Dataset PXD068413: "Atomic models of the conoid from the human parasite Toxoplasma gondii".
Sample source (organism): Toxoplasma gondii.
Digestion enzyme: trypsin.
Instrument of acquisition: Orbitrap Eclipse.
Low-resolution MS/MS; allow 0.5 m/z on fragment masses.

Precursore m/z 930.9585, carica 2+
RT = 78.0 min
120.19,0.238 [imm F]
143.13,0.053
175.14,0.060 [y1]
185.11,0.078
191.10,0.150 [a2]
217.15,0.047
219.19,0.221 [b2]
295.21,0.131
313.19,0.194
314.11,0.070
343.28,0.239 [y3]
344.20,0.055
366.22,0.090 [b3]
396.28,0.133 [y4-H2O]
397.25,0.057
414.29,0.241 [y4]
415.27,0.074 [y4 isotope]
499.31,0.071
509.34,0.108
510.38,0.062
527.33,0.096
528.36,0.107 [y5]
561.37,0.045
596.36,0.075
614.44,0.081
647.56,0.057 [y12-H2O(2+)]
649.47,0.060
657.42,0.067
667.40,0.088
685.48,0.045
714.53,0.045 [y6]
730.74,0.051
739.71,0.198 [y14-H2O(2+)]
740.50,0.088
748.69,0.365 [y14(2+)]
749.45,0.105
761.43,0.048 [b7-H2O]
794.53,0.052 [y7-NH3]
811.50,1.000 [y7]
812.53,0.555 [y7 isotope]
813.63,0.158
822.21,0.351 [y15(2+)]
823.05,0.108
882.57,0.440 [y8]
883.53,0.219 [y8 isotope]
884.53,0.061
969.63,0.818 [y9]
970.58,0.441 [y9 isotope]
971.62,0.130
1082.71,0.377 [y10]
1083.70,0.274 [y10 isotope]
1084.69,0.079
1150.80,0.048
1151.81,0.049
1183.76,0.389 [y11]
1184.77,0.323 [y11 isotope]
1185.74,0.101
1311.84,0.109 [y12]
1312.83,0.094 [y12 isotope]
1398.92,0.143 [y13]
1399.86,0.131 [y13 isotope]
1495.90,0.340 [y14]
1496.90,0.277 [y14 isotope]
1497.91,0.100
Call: SMFPSQTLSAPWNAPAR
Probability correct: 0.99
PTMs: none | Elemental formula: C83H125N23O24S | Monoisotopic mass: 1859.8989 Da | From protein: Uncharacterized protein (TGME49_245640, A0A125YPZ5) | Protein positions: 127-143 | Neutral mass: 1859.902 Da | Order taken from the database: S1-M2, P15-A16